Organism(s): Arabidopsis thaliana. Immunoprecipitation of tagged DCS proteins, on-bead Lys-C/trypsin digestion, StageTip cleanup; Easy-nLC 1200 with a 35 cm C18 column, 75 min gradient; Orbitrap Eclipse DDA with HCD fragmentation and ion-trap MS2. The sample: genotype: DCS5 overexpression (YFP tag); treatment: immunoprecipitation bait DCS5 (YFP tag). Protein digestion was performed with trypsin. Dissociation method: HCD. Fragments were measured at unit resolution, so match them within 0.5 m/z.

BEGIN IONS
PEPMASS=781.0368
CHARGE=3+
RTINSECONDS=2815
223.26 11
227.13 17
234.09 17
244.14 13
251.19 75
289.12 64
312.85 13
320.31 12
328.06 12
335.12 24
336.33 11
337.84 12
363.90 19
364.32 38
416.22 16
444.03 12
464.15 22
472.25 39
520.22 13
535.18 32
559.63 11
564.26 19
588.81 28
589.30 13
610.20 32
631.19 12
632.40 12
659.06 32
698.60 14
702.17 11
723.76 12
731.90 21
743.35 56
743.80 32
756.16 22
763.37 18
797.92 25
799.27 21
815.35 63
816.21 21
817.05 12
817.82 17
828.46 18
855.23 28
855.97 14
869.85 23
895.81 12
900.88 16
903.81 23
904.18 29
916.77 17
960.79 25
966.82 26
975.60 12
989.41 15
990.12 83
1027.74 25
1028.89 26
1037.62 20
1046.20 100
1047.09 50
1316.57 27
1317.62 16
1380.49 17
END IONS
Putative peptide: IHLGNPDMFGNSDKPSGGLDNR, confident
Mods: none | Elemental formula: C98H153N31O34S | Calculated mass: 2340.0917 Da | Intensity explained: 41% | Cleavages seen: 10 of 21 | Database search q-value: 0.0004 | Measured neutral mass: 2340.089 Da | Order not fixed by the main ion series: G4-N5, P6-D7, M8-F9, G10-D13, P15-S16, G17-D20, N21-R22
Fragment assignments:
251.19  b_2+
289.12  y_2+
364.32  b_3+
472.25  y_9++
535.18  b_5+
631.19  y_6+
659.06  y_13++
743.35  y_21+++
797.92  y_15++
815.35  y_8+
816.21  y_8+ iso1
855.97  b_16++
903.81  y_17++ or b_18-H2O++
989.41  y_19++
1046.20  y_20++
1316.57  y_13+
1317.62  y_13+ iso1